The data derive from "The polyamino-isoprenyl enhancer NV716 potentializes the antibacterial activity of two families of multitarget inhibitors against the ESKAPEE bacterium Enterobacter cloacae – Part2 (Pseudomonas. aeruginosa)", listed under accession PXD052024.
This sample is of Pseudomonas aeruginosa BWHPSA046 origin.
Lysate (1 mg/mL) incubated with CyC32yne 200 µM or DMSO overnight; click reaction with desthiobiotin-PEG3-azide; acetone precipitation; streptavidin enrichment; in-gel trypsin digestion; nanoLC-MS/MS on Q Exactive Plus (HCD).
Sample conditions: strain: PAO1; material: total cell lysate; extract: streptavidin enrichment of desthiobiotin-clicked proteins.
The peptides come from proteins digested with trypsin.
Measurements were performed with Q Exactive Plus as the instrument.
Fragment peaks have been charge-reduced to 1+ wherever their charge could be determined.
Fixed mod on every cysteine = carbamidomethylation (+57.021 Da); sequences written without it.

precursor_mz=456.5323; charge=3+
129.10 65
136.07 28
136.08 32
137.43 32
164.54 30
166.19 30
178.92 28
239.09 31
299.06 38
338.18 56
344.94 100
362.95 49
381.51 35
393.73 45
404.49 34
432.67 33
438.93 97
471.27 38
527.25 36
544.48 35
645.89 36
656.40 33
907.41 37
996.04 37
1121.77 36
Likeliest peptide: (+42.01)-PNEFNEQEYR
Confidence: tentative
Peak labels: 338.18 [y2]; 136.08 [imm Y]